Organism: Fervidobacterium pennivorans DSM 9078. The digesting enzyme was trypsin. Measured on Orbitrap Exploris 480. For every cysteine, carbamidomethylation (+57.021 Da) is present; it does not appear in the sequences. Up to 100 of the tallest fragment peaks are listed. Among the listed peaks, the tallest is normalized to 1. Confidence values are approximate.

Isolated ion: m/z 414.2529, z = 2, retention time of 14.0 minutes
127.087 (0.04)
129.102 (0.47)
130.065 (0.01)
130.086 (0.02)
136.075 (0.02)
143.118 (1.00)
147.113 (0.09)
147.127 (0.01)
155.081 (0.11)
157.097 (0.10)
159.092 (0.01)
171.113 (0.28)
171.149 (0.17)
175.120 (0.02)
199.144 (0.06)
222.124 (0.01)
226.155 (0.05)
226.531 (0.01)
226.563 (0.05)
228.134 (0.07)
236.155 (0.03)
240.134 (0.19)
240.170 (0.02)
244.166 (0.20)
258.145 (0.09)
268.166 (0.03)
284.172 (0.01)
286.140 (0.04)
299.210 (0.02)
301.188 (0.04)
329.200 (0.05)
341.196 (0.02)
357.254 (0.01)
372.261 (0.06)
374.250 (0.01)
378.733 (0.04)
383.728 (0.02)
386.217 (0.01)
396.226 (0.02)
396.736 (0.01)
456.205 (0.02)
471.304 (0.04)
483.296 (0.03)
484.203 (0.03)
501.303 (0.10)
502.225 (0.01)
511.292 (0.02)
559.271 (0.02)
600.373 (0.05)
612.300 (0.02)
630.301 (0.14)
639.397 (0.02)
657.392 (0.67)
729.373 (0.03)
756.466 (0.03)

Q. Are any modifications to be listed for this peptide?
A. Modifications to report: none.

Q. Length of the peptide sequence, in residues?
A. Length: 8 residues.

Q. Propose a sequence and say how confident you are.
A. {"AVGVEKPK": 0.99}

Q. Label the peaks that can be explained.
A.
| m/z | ion |
|---|---|
| 129.102 | y1-18 |
| 130.086 | y1-17 |
| 143.118 | a2 |
| 147.113 | y1 |
| 157.097 | int VG |
| 171.113 | b2 |
| 226.155 | y2-18 |
| 228.134 | b3 |
| 240.134 | int EK-18 |
| 244.166 | y2 |
| 258.145 | int EK |
| 286.140 | int GVE |
| 329.200 | y6^2 |
| 372.261 | y3 |
| 378.733 | y7^2 |
| 483.296 | y4-18 |
| 501.303 | y4 |
| 600.373 | y5 |
| 657.392 | y6 |
| 756.466 | y7 |

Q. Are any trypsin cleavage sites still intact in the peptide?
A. The peptide contains none.

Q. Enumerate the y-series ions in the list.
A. y1, y2, y3, y4, y5, y6 and y7.

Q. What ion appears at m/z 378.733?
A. m/z 378.733 represents y7^2, namely the last 7 residues (VGVEKPK), charge 2+.